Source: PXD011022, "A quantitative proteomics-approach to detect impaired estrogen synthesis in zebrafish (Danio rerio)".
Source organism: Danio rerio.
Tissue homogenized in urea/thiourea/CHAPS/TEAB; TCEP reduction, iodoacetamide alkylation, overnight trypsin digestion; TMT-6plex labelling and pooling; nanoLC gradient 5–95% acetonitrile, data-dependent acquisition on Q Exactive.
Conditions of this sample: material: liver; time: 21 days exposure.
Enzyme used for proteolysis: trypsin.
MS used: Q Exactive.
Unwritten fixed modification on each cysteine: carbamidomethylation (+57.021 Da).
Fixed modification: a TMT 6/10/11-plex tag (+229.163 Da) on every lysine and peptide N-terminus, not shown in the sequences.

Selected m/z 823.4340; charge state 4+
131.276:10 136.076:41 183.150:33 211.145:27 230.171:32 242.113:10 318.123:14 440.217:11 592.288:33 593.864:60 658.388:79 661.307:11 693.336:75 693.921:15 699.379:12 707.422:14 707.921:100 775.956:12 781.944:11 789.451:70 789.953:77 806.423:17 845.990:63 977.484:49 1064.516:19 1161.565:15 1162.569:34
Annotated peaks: {"immonium Y": 136.076, "int(LP-CO)": 183.150, "int(LP)": 211.145, "whole tag": 230.171, "int(PSG)": 242.113, "y(2)-NH3": 318.123, "int(PLDN)": 440.217, "y(5)": 592.288, "b(7)^2+": 593.864, "b(8)^2+": 658.388, "y(6)": 693.336, "b(9)^2+": 707.921, "b(10)^2+": 789.451, "b(10)^2+ isotope": 789.953, "y(7)": 806.423, "b(11)^2+": 845.990, "y(9)": 977.484, "y(10)": 1064.516, "y(11)": 1161.565}
Interpretation: IGLSNKDEVYLPLDNPSGNITGTVCR
How sure: fairly confident, 90%
Next best: none
PTMs: only the fixed ones
Molecular formula: C137[13C]8H238N36[15N]2O46S
Monoisotopic mass: 3289.7382 Da
Error: -9.5 ppm
Cleavages seen: 11 of 25
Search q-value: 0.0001
Protein match: Uricase (uox, Q6DG85)
Position in protein: 267-292
Species: Danio rerio
Precursor neutral mass: 3289.707 Da
Residues the ladder does not order: I1-D7, P12-N15, G18-N19, G22-R26